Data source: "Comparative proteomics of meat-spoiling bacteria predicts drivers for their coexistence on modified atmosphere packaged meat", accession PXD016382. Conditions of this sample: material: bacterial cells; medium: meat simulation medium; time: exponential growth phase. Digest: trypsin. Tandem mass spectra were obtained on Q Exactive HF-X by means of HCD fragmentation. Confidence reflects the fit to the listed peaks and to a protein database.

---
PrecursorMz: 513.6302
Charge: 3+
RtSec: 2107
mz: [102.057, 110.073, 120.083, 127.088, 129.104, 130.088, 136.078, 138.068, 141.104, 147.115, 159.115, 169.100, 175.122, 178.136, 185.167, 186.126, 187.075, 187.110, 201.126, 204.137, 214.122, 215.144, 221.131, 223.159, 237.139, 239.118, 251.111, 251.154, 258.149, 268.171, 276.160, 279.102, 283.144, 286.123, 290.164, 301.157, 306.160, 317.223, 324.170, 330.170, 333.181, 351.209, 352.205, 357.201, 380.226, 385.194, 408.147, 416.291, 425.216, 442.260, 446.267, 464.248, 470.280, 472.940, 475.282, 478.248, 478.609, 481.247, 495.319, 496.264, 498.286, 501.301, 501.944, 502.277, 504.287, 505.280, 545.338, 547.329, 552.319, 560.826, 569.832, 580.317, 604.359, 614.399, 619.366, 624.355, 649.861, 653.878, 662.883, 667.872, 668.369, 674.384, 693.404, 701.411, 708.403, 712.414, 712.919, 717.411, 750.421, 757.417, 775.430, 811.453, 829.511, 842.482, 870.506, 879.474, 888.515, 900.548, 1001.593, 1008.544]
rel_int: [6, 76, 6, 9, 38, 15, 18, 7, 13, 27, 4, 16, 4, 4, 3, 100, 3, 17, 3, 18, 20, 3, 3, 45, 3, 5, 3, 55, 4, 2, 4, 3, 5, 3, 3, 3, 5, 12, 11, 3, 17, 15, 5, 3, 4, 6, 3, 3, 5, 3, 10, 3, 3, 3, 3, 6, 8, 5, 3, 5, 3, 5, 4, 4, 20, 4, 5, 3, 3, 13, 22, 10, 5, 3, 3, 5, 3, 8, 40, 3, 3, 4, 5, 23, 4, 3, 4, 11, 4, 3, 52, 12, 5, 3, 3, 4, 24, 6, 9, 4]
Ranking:
1) DVSVHTAKPGMVIGK (probable, 90%)
PTMs: none; Chemical formula: C67H115N19O20S; Theoretical neutral mass: 1537.8286 Da; Error: +26.0 ppm; Share of listed intensity explained: 49%; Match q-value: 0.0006; From protein: Small ribosomal subunit protein uS3 (rpsC, A0AB35G0I9); Observed mass: 1537.869 Da; Residues whose order the peaks leave open: none
Fragment matches: 147.115: y1 | 204.137: y2 | 317.223: y3 | 159.115: y3^2 | 416.291: y4 | 547.329: y5 | 604.359: y6 | 701.411: y7 | 351.209: y7^2 | 829.511: y8 | 900.548: y9 | 1001.593: y10 | 501.301: y10^2 | 569.832: y11^2 | 619.366: y12^2 | 662.883: y13^2 | 712.414: y14^2 | 475.282: y14^3 | 668.369: b13^2 | 129.104: y1-H2O | 130.088: y1-NH3 | 186.126: y2-H2O | 442.260: y9-NH3^2 | 560.826: y11-H2O^2 | 653.878: y13-H2O^2 | 187.110: a2 | 286.123: internal PGM | 306.160: internal SVH-H2O | 324.170: internal SVH | 385.194: internal PGMV | 110.073: H immonium | 712.919: y14^2 M+1